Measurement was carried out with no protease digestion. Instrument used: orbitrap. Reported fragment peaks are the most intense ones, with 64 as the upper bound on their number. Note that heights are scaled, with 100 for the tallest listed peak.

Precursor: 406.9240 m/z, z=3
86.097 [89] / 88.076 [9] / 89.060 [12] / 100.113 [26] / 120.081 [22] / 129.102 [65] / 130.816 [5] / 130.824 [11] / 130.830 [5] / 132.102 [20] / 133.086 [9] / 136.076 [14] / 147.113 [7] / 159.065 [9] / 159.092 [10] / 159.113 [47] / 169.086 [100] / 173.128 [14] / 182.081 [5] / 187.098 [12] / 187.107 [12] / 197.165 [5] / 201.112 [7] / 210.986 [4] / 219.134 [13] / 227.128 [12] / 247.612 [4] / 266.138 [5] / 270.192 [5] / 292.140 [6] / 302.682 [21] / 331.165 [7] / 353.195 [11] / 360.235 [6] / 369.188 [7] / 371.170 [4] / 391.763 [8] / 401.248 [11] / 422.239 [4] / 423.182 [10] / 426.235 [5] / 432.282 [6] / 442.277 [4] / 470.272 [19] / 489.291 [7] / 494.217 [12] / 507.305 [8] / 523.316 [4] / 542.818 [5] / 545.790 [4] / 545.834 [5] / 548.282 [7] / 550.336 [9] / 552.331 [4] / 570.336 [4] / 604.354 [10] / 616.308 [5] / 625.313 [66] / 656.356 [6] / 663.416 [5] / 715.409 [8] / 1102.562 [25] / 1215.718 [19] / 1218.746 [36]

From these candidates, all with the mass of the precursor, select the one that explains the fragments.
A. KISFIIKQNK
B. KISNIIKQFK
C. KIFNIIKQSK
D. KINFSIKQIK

Pick B, KISNIIKQFK. b and y ions matched: 3 for A, 6 for B, 3 for C and 3 for D.

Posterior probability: 99%
Matched peaks: L/I immonium 86.097, y1-18 129.102, F immonium 120.081, precursor-17^3 401.248, y4 550.336, y8^2 489.291, y1 147.113, y5 663.416, y9^2 545.834, b4-17 426.235, y3 422.239
Another precursor seems to contribute: KVWSDPFGRK/3 at m/z 407.22, with y3 360.235, y4 507.305, y5 604.354, b5 616.308